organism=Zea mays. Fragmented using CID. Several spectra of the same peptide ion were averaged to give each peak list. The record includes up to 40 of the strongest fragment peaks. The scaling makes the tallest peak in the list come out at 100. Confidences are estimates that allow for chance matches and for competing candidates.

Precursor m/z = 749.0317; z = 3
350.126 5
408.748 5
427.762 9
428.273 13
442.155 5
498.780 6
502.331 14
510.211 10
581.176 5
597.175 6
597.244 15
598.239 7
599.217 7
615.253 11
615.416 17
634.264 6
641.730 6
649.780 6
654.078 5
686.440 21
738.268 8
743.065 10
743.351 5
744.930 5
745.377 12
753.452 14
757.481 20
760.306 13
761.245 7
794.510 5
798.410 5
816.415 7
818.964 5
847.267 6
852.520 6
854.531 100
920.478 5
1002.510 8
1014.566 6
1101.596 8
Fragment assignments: 502.331: y4, 615.416: y5, 686.440: y6, 757.481: y7, 854.531: y8, 427.762: y8^2+, 1014.566: y9, 1101.596: y10, 498.780: y9-18^2+, 798.410: y14-18^2+, 615.253: b6-17, 743.351: p-17^3+, 350.126: internal YDA, 442.155: internal YYD
Putative peptide: QLSSESYYDASC(cam)PAALLTIR
Certainty: probable, 90%
Mods: carbamidomethylation on C12
Calculated mass: 2244.0732 Da
Bond coverage: 7 of 19